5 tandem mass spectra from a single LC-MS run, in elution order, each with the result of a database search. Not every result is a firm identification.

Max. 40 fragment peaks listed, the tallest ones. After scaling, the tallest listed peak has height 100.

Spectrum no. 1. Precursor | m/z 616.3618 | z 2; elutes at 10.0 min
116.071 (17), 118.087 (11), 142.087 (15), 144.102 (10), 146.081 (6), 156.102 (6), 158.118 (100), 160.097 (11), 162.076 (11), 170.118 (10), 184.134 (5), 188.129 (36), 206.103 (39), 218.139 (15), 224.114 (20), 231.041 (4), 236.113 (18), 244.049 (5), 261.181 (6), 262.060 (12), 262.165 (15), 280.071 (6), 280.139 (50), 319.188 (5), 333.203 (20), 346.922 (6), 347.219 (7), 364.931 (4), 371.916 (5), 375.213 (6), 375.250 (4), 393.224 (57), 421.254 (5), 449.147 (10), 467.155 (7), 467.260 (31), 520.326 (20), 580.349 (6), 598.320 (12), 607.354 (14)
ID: unidentified
Measured neutral mass: 1230.709 Da

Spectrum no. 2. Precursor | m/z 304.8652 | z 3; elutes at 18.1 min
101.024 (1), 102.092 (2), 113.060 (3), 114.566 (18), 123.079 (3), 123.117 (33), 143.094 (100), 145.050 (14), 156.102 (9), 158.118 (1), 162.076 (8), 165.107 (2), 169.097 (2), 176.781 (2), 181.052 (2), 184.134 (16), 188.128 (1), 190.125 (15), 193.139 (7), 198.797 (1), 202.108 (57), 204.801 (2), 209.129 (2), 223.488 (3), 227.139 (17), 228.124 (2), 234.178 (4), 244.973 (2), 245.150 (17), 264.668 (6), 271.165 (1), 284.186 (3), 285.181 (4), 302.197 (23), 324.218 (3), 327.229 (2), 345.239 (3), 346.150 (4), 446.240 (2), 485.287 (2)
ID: unassigned
Measured neutral mass: 911.574 Da

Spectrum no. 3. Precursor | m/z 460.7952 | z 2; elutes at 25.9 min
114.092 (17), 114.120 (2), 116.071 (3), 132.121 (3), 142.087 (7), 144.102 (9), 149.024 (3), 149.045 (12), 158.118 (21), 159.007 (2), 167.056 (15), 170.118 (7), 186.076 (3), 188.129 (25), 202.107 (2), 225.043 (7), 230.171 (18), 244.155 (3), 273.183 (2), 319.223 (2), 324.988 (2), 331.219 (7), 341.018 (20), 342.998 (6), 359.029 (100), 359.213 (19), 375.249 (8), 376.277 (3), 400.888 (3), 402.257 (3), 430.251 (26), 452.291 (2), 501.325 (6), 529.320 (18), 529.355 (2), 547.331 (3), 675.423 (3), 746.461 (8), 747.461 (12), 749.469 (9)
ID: not identified
Measured neutral mass: 919.576 Da

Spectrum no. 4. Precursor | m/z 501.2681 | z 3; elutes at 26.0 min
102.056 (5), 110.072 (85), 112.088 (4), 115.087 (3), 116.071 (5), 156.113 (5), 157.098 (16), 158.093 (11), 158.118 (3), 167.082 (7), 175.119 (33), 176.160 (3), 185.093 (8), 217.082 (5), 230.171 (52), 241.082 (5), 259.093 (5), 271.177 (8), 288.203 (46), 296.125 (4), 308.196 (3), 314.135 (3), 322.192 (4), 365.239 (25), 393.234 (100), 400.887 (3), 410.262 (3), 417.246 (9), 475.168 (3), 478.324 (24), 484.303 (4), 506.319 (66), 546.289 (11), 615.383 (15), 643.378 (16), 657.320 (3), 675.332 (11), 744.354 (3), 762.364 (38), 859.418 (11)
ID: (+229.16)-YIHPSEEELR
P(correct): 99%
Elemental formula: C64[13C]4H105N16[15N]O21; Cleavages seen: 9 of 9; Protein match: Transmembrane protein 161A (Tmem161a, Q8VCA6); Measured neutral mass: 1500.782 Da
Identified fragments: 175.119 [y1] | 288.203 [y2] | 417.246 [y3] | 546.289 [y4] | 675.332 [y5] | 762.364 [y6] | 859.418 [y7] | 393.234 [b1] | 506.319 [b2] | 643.378 [b3] | 322.192 [b3++] | 158.093 [y1-NH3] | 271.177 [y2-NH3] | 657.320 [y5-H2O] | 744.354 [y6-H2O] | 365.239 [a1] | 478.324 [a2] | 615.383 [a3] | 157.098 [internal-PS-CO] | 167.082 [internal-PS-H2O] | 185.093 [internal-PS] | 217.082 [internal-SE] | 241.082 [internal-EE-H2O] | 259.093 [internal-EE] | 296.125 [internal-PSE-H2O] | 314.135 [internal-PSE] | 475.168 [internal-SEEE] | 102.056 [Imm-E] | 110.072 [Imm-H] | 112.088 [Imm-R-NH3] | 230.171 [whole tag]

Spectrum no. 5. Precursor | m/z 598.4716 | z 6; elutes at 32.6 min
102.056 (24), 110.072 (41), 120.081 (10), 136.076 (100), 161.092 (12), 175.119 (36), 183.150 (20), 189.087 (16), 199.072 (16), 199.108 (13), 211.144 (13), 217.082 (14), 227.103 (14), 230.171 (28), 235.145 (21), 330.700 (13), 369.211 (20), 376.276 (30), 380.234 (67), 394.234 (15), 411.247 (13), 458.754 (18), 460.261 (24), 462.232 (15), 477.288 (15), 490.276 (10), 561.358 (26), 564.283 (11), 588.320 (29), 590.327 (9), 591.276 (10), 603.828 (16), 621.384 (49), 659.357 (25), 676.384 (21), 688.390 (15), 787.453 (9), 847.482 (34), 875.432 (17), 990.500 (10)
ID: (+229.16)-TEQASEYVTSSEPIVHREEEHAPEPIVHR
P(correct): 90%
Elemental formula: C152[13C]4H242N43[15N]O53; Cleavages seen: 8 of 28; Protein match: Cardiomyopathy-associated protein 5 (Cmya5, Q70KF4); Measured neutral mass: 3584.786 Da
Identified fragments: 175.119 [y1] | 411.247 [y3] | 621.384 [y5] | 847.482 [y7] | 460.261 [b2] | 588.320 [b3] | 659.357 [b4] | 875.432 [b6] | 161.092 [internal-TS-CO] | 183.150 [internal-PI-CO] | 189.087 [internal-TS] | 199.072 [internal-SE-H2O] | 199.108 [internal-EP-CO] | 211.144 [internal-PI] | 217.082 [internal-SE] | 227.103 [internal-EP] | 102.056 [Imm-E] | 110.072 [Imm-H] | 136.076 [Imm-Y] | 230.171 [whole tag]

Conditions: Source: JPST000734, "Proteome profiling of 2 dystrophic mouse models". This sample is of Mus musculus origin. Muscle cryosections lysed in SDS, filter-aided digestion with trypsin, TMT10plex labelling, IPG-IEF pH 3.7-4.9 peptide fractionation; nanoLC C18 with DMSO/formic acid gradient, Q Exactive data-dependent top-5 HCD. The sample: strain: C57BL/6 background; material: tibialis anterior muscle; health: mixed: healthy and Duchenne muscular dystrophy models; time: 80 weeks of age; multiplexed genotypes: wild type, mdx, mdx52 (3 mice each); fraction: IEF fraction 66. For digestion, trypsin was used. The peptide ions were fragmented by HCD; the mass spectrometer was Q Exactive.